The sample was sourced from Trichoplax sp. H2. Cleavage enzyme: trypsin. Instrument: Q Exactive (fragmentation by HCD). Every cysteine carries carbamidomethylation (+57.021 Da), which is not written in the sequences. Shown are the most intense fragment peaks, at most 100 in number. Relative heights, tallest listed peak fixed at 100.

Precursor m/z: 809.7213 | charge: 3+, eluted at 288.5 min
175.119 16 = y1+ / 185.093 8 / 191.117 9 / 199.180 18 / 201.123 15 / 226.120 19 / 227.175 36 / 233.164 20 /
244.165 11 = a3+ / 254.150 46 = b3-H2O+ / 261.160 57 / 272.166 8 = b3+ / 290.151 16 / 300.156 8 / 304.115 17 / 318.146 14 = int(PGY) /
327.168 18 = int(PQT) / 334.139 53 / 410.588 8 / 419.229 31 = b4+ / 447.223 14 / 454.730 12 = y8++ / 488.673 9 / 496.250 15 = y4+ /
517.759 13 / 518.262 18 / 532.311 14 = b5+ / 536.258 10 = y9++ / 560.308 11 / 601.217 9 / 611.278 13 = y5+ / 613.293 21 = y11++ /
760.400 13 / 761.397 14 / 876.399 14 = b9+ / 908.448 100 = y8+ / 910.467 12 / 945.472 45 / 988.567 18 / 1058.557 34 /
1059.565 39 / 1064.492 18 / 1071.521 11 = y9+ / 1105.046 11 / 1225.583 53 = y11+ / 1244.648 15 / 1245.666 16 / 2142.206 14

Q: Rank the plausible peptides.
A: {"GTLFLGDGDPQTPGYPSIDSAYR": "99%"}

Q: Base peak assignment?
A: You are looking at y8+ at m/z 908.448, which corresponds to the last 8 residues (PSIDSAYR), charge 1+.

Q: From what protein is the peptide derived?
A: glutamate carboxypeptidase II (TRIADDRAFT_64334, B3SAI0, Trichoplax adhaerens), residues 186 to 208.